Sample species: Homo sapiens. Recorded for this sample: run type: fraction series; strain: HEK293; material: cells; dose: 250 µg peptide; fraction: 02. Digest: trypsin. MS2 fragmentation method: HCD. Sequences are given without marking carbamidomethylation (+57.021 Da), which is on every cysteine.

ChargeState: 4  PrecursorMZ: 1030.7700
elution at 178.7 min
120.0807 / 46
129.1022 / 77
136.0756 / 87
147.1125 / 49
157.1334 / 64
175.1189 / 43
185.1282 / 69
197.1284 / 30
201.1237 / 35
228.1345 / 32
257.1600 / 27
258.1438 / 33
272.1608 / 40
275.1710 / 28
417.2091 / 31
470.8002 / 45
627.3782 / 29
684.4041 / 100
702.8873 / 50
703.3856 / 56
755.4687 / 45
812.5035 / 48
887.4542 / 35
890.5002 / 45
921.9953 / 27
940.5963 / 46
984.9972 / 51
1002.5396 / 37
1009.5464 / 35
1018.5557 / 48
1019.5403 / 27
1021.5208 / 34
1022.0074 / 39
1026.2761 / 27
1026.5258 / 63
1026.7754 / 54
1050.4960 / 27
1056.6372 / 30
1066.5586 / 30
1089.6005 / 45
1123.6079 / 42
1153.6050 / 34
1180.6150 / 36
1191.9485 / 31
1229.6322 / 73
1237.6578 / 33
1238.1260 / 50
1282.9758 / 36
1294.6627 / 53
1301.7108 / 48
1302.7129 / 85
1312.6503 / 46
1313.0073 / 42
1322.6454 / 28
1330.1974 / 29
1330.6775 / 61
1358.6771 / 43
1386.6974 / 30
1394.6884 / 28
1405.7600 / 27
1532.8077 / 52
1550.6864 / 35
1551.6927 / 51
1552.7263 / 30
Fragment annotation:
y1-18 129.10
imm(Y) 136.08
y1 147.11
a2 157.13
b2 185.13
internal-VQ 228.13
y5-17^2 257.16
y2-17 258.14
b3 272.16
y2 275.17
b4-18 417.21
y9^2 470.80
y6 627.38
y7 684.40
y12^2 702.89
y12^2 iso1 703.39
y8 812.50
y23^3 887.45
b8 890.50
y9 940.60
b9 1018.56
parent-18^4 1026.28
parent-17^4 1026.53
parent-17^4 iso1 1026.78
b19-18^2 1050.50
y18^2 1066.56
b10 1089.60
y20^2 1180.62
y21-17^2 1229.63
y21^2 1238.13
y34^3 1312.65
y23^2 1330.68
b24^2 1358.68
y24-17^2 1386.70
Call: LASYLDKVQALEEANN(+0.98)DLENKIQDWYDKKGPAAIQK (prob. 50%); or LASYLDKVQALEEAN(+0.98)NDLENKIQDWYDKKGPAAIQK (prob. 20%); or LASYLDKVQALEEANNDLENKIQDWYDKKGPAAIQK isolated at M+1 (prob. 10%)
Neutral mass: 4119.051 Da